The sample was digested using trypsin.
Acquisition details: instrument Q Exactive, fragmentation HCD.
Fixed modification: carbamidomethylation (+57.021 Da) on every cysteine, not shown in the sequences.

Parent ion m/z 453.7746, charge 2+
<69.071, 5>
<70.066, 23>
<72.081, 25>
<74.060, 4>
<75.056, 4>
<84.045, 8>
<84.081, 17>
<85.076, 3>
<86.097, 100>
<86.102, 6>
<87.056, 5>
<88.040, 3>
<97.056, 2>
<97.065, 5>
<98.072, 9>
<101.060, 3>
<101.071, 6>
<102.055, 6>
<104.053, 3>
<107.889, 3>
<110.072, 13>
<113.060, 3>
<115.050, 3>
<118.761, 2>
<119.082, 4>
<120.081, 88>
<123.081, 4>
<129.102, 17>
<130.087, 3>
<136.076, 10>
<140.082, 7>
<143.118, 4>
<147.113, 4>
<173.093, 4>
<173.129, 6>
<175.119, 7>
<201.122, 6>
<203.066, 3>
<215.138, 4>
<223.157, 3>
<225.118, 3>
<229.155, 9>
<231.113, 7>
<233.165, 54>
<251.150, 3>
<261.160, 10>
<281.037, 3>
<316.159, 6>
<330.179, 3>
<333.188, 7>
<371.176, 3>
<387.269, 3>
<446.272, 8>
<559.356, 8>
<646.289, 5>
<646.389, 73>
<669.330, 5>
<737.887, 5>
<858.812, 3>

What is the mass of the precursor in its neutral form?
The expression (m/z − 1.00728) × 2 evaluates to 905.535 Da.

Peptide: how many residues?
A total of 8 residues.

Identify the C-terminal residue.
R, arginine.

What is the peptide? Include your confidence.
FISLLTGR 0.98

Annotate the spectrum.
86.097 imm. L/I, 120.081 imm. F, 646.389 y6, 233.165 a2, 261.160 b2, 446.272 y4, 559.356 y5, 175.119 y1, 333.188 y3, 201.122 int IS, 173.129 int IS-CO, 316.159 y3-NH3, 74.060 imm. T, 215.138 int LT, 330.179 b3-H2O

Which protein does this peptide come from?
Uncharacterized protein (ANACAC_03447, B0MIJ2, Anaerostipes caccae), residues 12 to 19.

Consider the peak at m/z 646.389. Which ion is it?
Assignment for m/z 646.389: y6, i.e. the last 6 residues (SLLTGR), charge 1+.

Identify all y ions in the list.
y1, y3, y4, y5 and y6.